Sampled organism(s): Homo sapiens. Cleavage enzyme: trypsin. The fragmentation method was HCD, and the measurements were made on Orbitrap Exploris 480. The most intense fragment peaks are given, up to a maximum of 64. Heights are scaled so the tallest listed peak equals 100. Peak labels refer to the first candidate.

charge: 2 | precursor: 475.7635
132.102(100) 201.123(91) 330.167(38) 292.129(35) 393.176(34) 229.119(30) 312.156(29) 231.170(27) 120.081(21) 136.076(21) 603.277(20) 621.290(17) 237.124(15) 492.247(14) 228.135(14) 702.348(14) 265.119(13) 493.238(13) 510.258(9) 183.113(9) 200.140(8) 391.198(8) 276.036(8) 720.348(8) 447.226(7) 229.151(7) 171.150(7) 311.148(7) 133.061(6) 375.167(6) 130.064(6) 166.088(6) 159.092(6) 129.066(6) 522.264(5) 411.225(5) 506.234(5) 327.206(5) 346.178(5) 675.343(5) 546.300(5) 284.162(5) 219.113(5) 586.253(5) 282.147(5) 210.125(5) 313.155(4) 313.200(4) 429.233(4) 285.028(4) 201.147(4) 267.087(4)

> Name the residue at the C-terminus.
Leucine or isoleucine, symbol L/I.

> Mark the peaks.
* 132.102 = y1 +L
* 231.170 = y2 +V
* 229.119 = b2 +DL
* 330.167 = b3 +T
* 621.290 = b5 +YQ
* 720.348 = b6 +V
* 312.156 = b3-H2O
* 603.277 = b5-H2O
* 702.348 = b6-H2O
* 201.123 = a2
* 200.140 = internal QV-CO
* 228.135 = internal QV
* 237.124 = internal TY-CO
* 265.119 = internal TY
* 292.129 = internal YQ
* 375.167 = internal TYQ-H2O
* 391.198 = internal YQV
* 393.176 = internal TYQ
* 492.247 = internal TYQV
* 136.076 = imm(Y)

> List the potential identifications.
DLTYQVVL (prob. 0.99)

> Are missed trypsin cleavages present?
No.

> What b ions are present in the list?
b2, b3, b5 and b6.

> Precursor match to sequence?
Compared with the calculated m/z (475.7633), the error amounts to +0.4 ppm.